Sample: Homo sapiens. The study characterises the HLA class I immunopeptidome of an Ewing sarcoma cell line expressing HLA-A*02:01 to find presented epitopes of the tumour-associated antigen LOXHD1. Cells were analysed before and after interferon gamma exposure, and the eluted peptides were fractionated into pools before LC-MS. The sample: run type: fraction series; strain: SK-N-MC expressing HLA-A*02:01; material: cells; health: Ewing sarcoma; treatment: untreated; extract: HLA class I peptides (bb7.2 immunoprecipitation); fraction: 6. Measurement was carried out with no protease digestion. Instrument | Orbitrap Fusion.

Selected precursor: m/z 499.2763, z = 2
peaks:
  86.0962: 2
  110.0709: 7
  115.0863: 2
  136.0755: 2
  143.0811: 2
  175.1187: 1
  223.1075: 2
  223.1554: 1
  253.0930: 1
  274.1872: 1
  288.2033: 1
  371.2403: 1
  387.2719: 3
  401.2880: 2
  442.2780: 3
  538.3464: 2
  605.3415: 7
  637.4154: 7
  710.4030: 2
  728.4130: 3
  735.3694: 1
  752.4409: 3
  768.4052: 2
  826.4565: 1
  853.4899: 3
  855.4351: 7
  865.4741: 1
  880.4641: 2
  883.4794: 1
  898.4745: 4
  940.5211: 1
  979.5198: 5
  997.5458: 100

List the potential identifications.
  GSTDHIIRV [95%]
  GSTDHVIRI [5%]
The evidence is split between these peptides.

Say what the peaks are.
  997.5458 parent
  110.0709 immonium H
  637.4154 y5
  752.4409 y6
  387.2719 y3
  853.4899 y7
  880.4641 b8
  86.0962 immonium L/I
  940.5211 y8
  274.1872 y2

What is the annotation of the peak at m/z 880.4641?
You are looking at b8 at m/z 880.4641, which corresponds to the first 8 residues (GSTDHIIR), charge 1+.

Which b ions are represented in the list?
b8.